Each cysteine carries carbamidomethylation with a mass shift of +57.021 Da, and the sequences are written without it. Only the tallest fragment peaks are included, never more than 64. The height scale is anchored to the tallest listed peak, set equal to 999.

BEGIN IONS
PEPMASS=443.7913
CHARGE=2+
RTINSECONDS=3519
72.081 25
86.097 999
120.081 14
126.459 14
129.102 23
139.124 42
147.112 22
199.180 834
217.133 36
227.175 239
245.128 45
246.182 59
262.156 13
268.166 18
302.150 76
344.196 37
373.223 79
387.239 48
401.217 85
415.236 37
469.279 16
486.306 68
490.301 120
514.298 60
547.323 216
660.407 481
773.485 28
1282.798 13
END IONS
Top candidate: LIIGPFVK, probability 99%
PTMs: none | Molecular formula: C45H75N9O9 | Calculated monoisotopic mass: 885.5688 Da | Bond coverage: 6 of 7 | Protein: SNF2 protein (SMACR_05323, A0A8S8ZZ32) | Precursor neutral mass: 885.568 Da | Order not fixed by the main ion series: P5-F6
Ion assignments: Imm-V 72.081, Imm-L/I 86.097, Imm-F 120.081, y1-H2O 129.102, y1 147.112, a2 199.180, PF-CO internal 217.133, b2 227.175, PF internal 245.128, y2 246.182, IGP internal 268.166, GPF internal 302.150, PFV internal 344.196, GPFV internal 401.217, IGPF internal 415.236, y4 490.301, y5 547.323, y6 660.407, y7 773.485

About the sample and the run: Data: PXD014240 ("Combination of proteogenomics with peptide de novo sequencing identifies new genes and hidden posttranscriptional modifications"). Sample: Sordaria macrospora. The sample: strain: R19027 (wild type); genotype: wild type; genome: PRJNA391581; material: mycelium; time: 7 days; medium: BMM liquid medium; method: trypsin digestion, pH 8. For digestion, trypsin was used.